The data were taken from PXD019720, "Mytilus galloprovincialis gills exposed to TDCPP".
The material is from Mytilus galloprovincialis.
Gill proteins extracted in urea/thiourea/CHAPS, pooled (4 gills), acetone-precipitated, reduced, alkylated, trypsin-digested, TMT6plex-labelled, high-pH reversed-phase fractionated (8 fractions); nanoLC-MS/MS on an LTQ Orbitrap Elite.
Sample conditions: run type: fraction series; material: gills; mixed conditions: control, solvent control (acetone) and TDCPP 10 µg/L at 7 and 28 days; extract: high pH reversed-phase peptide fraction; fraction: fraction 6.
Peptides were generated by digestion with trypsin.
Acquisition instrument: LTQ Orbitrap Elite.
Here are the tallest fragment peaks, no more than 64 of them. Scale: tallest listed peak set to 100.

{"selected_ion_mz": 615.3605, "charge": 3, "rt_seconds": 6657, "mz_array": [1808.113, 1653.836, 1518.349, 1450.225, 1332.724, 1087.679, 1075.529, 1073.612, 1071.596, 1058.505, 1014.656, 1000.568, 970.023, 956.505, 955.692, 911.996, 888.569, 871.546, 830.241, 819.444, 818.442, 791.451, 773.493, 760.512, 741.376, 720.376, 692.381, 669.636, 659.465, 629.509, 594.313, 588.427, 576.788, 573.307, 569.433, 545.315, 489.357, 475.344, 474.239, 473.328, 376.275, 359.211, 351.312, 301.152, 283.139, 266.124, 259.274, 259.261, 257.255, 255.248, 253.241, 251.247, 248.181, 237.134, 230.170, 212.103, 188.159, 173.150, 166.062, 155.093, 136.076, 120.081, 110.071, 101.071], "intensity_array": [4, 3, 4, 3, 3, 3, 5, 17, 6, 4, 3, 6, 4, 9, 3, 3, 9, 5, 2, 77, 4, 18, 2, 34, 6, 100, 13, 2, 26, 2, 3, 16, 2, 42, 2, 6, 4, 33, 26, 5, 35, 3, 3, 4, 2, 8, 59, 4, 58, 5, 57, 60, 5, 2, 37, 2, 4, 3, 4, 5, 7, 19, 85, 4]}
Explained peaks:
ion	m/z
y1	376.275
y2	475.344
y3	588.427
y4	659.465
y5	760.512
y6	888.569
b1	359.211
b2	474.239
b3	573.307
b4	720.376
b5	819.444
b6	956.505
y6-NH3	871.546
a3	545.315
a4	692.381
a5	791.451
int VH	237.134
int HQ	266.124
int QTA-H2O	283.139
int QTA	301.152
Q immonium	101.071
H immonium	110.071
F immonium	120.081
tag ion	230.170
ID: [TMT6plex]-EDVFVHQTAIVK[TMT6plex]
Confidence: secure
Mods: a TMT 6/10/11-plex tag on the N-terminus and a TMT 6/10/11-plex tag on K12
Molecular formula: C79[13C]8H140N18[15N]2O23
Bonds covered: 11 of 11
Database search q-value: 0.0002
Taxon: Mytilus galloprovincialis
Residues the ladder does not order: none